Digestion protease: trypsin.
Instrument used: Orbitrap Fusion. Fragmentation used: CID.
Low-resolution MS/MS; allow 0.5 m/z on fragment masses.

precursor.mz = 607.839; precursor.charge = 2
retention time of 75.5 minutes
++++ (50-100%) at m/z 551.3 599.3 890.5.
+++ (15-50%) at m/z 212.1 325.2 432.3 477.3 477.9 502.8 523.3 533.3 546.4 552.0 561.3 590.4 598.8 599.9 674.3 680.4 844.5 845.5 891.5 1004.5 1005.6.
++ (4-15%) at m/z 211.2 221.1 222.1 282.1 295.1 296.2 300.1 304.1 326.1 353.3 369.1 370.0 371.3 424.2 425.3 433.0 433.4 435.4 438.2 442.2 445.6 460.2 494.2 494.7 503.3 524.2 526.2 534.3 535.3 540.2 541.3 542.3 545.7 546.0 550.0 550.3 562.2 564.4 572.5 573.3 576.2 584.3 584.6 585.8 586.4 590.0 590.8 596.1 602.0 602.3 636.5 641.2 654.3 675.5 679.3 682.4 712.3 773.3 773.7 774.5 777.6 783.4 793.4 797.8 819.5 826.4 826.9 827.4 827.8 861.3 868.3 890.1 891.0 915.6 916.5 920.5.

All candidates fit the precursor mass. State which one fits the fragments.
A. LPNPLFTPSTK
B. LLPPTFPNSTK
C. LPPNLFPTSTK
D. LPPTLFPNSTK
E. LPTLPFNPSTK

A; LPNPLFTPSTK. Matched b and y ions stand at 14 for A, 4 for B, 9 for C, 5 for D and 8 for E.

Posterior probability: 99%
Peaks accounted for:
b2 211.2
b3 325.2
y4 432.3
y9^2 502.8
y5 533.3
y5 iso1 534.3
b5 535.3
y10^2 551.3
p-H2O^2 599.3
y6 680.4
b6 682.4
b7 783.4
y7 793.4
y8 890.5
y9 1004.5
y9 iso1 1005.6